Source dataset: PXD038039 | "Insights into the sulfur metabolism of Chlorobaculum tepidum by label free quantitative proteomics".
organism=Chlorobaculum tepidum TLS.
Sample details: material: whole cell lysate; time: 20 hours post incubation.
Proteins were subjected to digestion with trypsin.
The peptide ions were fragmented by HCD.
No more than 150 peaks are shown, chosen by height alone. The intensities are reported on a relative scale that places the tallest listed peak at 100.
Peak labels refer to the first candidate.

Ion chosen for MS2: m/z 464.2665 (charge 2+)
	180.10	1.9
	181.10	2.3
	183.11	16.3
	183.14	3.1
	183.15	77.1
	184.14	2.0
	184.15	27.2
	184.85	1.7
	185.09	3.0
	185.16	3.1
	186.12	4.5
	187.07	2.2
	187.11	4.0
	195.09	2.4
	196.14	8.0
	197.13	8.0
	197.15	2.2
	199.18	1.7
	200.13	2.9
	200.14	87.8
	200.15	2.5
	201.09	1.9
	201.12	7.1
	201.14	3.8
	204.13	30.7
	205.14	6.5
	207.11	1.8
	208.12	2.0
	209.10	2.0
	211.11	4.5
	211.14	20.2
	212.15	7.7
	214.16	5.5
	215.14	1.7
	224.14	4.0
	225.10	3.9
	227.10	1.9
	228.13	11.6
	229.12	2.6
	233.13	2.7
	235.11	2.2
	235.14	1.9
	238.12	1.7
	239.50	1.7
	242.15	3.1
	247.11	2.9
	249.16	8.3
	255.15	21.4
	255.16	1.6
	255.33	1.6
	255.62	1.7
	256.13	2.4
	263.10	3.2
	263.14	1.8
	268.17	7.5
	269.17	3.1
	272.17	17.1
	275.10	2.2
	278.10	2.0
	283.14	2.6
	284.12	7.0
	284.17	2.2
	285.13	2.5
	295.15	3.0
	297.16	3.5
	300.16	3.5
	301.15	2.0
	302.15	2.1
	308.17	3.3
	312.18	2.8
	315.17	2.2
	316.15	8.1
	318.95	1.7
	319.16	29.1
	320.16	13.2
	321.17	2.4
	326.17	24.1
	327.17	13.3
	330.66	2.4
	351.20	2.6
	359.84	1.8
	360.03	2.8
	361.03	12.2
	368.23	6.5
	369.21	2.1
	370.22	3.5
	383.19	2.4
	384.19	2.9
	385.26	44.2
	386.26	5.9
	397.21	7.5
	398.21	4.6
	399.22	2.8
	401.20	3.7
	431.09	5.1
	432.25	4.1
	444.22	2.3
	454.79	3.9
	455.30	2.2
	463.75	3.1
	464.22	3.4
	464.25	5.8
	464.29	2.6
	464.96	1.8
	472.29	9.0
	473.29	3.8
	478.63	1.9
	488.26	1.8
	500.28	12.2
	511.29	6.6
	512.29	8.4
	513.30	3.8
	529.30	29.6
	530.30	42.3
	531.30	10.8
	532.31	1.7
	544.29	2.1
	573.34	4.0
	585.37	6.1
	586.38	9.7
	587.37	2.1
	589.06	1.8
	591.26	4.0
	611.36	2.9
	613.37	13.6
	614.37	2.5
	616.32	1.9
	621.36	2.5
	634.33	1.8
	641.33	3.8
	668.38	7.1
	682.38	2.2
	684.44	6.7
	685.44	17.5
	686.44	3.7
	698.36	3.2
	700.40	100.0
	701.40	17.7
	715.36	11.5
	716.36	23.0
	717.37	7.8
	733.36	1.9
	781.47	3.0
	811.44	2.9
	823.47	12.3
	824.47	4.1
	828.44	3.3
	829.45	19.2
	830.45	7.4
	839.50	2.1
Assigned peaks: 272.17: y2, 385.26: y3, 500.28: y4, 613.37: y5, 700.40: y6, 228.13: b2, 315.17: b3, 255.15: y2-17, 368.23: y3-17, 682.38: y6-18, 211.11: b2-17, 297.16: b3-18, 200.14: a2, 316.15: int. SLD, 326.17: int. DIP, 386.26: y3 M+1, 614.37: y5 M+1, 701.40: y6 M+1
ID: NISLDIPR [99%]
Modified residues: none
Formula: C40H70N12O13
Bond coverage: 5 of 7
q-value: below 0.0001
Protein's organism: Chlorobaculum tepidum
Measured neutral mass: 926.518 Da
Residues whose order the peaks leave open: N1-I2, P7-R8